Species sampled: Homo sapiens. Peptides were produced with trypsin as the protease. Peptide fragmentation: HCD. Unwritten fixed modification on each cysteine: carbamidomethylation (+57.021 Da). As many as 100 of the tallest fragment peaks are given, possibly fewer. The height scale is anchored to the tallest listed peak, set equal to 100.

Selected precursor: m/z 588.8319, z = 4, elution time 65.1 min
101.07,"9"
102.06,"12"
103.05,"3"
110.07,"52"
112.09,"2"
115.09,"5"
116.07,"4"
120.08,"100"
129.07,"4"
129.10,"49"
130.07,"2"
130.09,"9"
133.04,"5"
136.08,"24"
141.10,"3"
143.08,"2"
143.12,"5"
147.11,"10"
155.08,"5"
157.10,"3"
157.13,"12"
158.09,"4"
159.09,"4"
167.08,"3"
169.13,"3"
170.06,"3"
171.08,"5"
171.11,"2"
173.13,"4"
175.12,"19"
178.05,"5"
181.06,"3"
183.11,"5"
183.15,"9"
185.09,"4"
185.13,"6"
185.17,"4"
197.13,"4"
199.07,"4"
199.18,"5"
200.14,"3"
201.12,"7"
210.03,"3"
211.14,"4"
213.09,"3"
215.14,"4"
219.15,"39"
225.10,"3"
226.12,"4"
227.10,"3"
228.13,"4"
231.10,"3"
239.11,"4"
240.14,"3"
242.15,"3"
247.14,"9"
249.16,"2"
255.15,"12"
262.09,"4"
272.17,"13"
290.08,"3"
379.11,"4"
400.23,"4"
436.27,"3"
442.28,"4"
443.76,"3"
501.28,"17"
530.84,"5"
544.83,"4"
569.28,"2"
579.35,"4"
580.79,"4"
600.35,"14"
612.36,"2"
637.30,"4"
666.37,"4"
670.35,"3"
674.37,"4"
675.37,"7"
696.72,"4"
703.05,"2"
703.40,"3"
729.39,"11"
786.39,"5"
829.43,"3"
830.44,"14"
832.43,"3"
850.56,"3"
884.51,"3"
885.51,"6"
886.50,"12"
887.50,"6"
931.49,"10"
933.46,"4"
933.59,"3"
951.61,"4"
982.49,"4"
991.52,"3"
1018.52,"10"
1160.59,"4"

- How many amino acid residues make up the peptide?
  The peptide has 20 residues.

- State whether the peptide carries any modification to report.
  Negative.

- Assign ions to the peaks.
  175.12 is y1, 272.17 is y2, 400.23 is y3, 501.28 is y4, 600.35 is y5, 729.39 is y6, 830.44 is y7, 931.49 is y8, 1018.52 is y9, 247.14 is b2, 158.09 is y1-NH3, 255.15 is y2-NH3, 569.28 is y10-H2O++, 219.15 is a2, 173.13 is int(VT-CO), 183.11 is int(VT-H2O), 197.13 is int(LT-H2O), 201.12 is int(VT), 215.14 is int(LT), 225.10 is int(HS), 226.12 is int(QP), 227.10 is int(PE), 239.11 is int(TH), 101.07 is immonium Q, 102.06 is immonium E, 110.07 is immonium H, 112.09 is immonium R-NH3, 120.08 is immonium F

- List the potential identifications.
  {"FVIKRPELLTHSTTEVTQPR": 0.99}